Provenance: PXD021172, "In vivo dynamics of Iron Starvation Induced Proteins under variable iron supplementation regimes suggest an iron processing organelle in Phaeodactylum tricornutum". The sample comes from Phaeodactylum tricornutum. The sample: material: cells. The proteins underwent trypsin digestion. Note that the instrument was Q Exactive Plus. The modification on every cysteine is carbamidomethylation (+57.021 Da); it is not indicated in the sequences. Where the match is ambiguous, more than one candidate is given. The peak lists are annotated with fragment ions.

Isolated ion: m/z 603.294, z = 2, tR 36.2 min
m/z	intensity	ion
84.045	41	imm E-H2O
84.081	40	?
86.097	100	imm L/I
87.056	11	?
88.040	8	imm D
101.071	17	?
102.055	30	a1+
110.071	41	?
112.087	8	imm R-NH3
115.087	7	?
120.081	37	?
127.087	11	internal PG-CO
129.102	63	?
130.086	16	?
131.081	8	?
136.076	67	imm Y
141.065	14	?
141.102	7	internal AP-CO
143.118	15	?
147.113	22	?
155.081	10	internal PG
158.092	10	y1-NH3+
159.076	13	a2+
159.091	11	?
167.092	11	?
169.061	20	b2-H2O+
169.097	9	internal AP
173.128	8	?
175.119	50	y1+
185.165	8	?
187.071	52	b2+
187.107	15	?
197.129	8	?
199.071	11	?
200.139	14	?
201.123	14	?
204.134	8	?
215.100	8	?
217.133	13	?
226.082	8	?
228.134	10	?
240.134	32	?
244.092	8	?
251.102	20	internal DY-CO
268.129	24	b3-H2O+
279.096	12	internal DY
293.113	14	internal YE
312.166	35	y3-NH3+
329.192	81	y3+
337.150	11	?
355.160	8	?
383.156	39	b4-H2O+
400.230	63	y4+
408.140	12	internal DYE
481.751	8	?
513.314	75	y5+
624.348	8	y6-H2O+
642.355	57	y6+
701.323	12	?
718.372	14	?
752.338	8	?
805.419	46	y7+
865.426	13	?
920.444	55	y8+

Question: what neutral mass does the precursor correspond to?
The value is 1204.573 Da, the product of (m/z − 1.00728) and 2.

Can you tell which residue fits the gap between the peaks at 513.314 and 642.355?
Peak-to-peak difference 129.041; matches glutamate (E), residue mass 129.043.

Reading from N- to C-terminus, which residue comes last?
Arginine [R].

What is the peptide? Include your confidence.
EGVDYELAPGR
Certainty: almost certain, 99%